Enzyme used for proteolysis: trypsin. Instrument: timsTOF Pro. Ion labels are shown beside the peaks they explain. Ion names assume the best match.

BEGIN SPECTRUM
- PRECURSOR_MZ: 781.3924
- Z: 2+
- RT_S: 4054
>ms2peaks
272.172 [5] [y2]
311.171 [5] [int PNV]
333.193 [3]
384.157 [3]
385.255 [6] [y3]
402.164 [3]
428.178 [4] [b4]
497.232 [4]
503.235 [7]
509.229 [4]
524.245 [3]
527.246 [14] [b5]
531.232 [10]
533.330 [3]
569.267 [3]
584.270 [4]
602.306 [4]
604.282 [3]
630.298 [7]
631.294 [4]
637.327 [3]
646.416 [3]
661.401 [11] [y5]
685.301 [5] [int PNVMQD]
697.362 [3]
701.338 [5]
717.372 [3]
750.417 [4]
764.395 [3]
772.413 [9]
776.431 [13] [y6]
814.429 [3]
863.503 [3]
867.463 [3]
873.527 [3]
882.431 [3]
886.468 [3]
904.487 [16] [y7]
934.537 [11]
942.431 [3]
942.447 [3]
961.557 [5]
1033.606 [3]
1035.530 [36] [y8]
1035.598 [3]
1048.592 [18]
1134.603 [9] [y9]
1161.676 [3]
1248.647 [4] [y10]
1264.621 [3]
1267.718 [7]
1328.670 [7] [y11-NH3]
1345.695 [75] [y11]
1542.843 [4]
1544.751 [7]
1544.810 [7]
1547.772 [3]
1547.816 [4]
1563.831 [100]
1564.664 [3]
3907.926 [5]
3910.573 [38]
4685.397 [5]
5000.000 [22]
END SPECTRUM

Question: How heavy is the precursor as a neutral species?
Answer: Neutral mass = 2 × (m/z − 1.00728) = 1560.770 Da.

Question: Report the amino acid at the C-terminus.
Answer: Residue: arginine (R).

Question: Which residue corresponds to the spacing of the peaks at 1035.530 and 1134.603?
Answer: gap=99.073; residue=valine (V); residue mass=99.068

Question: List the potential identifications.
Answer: TDPNVMQDYLLPR (very strong, 99%)

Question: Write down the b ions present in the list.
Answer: b4 and b5.

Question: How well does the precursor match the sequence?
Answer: The m/z calculates to 781.3876, so the error is +6.2 ppm.

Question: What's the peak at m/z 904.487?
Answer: m/z 904.487 is y7: the last 7 residues (QDYLLPR), charge 1+.

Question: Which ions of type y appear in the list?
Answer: y2, y3, y5, y6, y7, y8, y9, y10 and y11.